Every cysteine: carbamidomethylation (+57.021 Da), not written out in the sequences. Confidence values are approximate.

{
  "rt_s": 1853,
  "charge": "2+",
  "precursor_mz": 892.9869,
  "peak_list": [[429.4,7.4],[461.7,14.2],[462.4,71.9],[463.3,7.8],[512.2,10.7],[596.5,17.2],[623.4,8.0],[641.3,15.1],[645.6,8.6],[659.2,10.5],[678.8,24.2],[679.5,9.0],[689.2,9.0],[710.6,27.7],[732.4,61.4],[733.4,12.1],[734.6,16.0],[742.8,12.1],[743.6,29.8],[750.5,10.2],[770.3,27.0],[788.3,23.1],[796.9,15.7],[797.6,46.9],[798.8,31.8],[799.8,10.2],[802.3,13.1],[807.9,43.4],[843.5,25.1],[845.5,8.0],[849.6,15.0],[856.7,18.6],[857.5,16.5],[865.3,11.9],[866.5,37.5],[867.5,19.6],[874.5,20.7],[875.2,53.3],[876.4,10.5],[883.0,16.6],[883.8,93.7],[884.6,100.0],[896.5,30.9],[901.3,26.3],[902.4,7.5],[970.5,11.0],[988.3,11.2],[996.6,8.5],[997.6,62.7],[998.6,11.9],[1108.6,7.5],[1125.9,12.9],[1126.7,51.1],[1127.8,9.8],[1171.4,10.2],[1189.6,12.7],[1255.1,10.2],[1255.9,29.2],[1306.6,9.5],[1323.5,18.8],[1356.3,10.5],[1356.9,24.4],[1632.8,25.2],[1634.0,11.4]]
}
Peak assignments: y4 at 462.4, y5 at 596.5, y6 at 710.6, y7 at 797.6, y8 at 884.6, y9 at 997.6, y10 at 1126.7, y11 at 1255.9, y12 at 1356.9, y13^2+ at 743.6, y14^2+ at 807.9, y15^2+ at 843.5, b4 at 429.4, b6 at 659.2, b7 at 788.3, b8 at 901.3, b9 at 988.3, b11 at 1189.6, b12 at 1323.5, b15 at 1632.8, y10-H2O at 1108.6, b5-H2O at 512.2, b6-H2O at 641.3, b7-H2O at 770.3, b9-H2O at 970.5, b11-H2O at 1171.4, b12-NH3 at 1306.6, prec-H2O^2+ at 883.8, y4 iso1 at 463.3, b8 iso1 at 902.4, y9 iso1 at 998.6, y10 iso1 at 1127.8, b15 iso1 at 1634.0
Sequences that fit: {"VAEETEEISSNK(+6)PLVK(+6)": "99%"}
Chemical formula: C64[13C]12H129N19O29
Calculated mass: 1783.9606 Da
Explained intensity: 62%
Bond coverage: 13 of 15
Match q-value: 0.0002
Source protein: Craniofacial development protein 1 (Cfdp1, O88271)
Location: 131-146
Protein's organism: Mus musculus
Residues the ladder does not order: P13-V15

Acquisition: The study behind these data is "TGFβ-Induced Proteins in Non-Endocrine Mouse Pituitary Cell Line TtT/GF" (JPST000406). The origin of the sample is Mus musculus. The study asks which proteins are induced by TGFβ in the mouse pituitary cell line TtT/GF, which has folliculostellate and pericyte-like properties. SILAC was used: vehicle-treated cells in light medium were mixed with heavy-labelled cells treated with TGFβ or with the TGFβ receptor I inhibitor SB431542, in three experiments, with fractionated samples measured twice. Recorded for this sample: strain: TtT/GF; material: cultured cells; silac mix: vehicle (light) and SB431542 TGFβ receptor I inhibitor (heavy); fraction: fraction 4. Digestion protease: trypsin. The peptides were measured on LTQ Orbitrap. Expect fragment mass errors of up to 0.5 m/z.